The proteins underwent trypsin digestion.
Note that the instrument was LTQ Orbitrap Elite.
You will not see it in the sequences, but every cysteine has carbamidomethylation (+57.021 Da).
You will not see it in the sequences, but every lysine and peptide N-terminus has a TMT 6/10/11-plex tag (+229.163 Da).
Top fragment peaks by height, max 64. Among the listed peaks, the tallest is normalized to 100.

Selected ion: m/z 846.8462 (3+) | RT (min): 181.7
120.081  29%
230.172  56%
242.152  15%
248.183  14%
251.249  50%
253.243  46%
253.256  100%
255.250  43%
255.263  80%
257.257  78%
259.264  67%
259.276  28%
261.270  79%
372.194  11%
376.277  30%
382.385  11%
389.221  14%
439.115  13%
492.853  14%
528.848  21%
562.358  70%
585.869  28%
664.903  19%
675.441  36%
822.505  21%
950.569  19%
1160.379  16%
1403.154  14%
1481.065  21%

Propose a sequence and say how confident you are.
1. KAGLIDNSAFLQFIWK (confidence 99%)

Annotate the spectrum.
562.358 = y2, 230.172 = cleaved tag, 675.441 = y3, 376.277 = y1, 120.081 = Imm-F, 585.869 = b7^2+, 528.848 = b6^2+, 822.505 = y4, 950.569 = y5, 664.903 = b9^2+, 242.152 = int. AGL, 389.221 = int. FLQ

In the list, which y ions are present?
y1, y2, y3, y4 and y5.